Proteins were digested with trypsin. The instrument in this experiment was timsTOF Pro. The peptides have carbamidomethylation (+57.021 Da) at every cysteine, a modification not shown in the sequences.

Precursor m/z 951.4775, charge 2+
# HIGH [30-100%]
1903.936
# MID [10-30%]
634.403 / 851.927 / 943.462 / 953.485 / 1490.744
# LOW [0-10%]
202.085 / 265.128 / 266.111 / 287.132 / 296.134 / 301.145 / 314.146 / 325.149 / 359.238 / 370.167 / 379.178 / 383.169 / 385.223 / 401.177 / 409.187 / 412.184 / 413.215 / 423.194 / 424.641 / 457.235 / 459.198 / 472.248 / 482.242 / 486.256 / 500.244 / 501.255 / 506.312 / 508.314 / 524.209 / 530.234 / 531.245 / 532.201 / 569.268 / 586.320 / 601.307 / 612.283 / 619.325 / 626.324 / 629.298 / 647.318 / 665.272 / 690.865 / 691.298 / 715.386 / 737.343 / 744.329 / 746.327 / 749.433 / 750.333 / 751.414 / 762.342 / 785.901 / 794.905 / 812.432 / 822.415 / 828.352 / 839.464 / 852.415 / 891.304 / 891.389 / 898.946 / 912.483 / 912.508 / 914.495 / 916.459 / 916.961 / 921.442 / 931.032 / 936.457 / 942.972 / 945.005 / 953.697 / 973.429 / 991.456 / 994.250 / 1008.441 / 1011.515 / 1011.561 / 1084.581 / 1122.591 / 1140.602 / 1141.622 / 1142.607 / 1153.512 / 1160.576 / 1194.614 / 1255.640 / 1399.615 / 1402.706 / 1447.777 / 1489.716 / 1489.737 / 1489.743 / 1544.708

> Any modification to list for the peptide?
No.

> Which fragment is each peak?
{"851.927": "y14++", "634.403": "y5+", "1490.744": "y12+ isotope", "1402.706": "y11+", "749.433": "y6+", "1489.737": "y12+", "942.972": "precursor-NH3++", "413.215": "b4+", "506.312": "y4+", "912.483": "y7+", "314.146": "b3+", "794.905": "y13++", "385.223": "a4+", "1140.602": "y9+", "500.244": "b5+", "762.342": "b7+", "629.298": "b6-H2O+", "1011.561": "y8+", "785.901": "y13-H2O++", "891.389": "b8+", "1153.512": "b10+", "647.318": "b6+", "1255.640": "y10+", "296.134": "b3-H2O+", "472.248": "a5+", "482.242": "b5-H2O+", "973.429": "b9-NH3+", "359.238": "y3+", "744.329": "b7-H2O+", "1122.591": "y9-H2O+", "619.325": "y10-H2O++"}

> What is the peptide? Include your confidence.
AQNVSFDEVYDKFALR (prob. 99%)

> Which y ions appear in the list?
y3, y4, y5, y6, y7, y8, y9, y10, y11, y12, y13 and y14.

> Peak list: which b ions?
b3, b4, b5, b6, b7, b8 and b10.